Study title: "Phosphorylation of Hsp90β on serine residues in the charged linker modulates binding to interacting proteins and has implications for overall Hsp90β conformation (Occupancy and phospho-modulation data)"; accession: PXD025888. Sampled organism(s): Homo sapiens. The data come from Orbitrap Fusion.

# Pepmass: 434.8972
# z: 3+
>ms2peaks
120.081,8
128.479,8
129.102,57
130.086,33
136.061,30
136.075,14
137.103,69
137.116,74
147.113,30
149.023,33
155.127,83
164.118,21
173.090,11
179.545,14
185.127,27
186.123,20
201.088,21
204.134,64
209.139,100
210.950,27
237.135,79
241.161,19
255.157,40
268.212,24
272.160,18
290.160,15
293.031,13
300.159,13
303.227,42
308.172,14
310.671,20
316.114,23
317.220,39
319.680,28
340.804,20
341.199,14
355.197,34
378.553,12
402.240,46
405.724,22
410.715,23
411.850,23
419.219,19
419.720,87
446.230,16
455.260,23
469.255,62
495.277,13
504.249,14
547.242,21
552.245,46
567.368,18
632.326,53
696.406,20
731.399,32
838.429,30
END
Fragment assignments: y1 = 155.127 | y2 = 268.212 | y5 = 567.368 | y6 = 696.406 | b2 = 303.227 | y1-H2O = 137.116 | b4-H3PO4++ = 255.157 | b5-H3PO4++ = 319.680 | b6-H3PO4++ = 355.197 | b7-H3PO4 = 838.429 | b7-H3PO4++ = 419.720 | b8-H3PO4++ = 469.255 | precursor-H3PO4+++ = 402.240 | internal-AEV = 300.159
Best candidate: R(+10.01)K(+8.01)S(+79.97)HEAEVLK(+8.01)
Certainty: secure, 99%
Molecular formula: C33[13C]18H90N9[15N]8O19P
Precursor error: -0.4 ppm
Cleavages seen: 5 of 9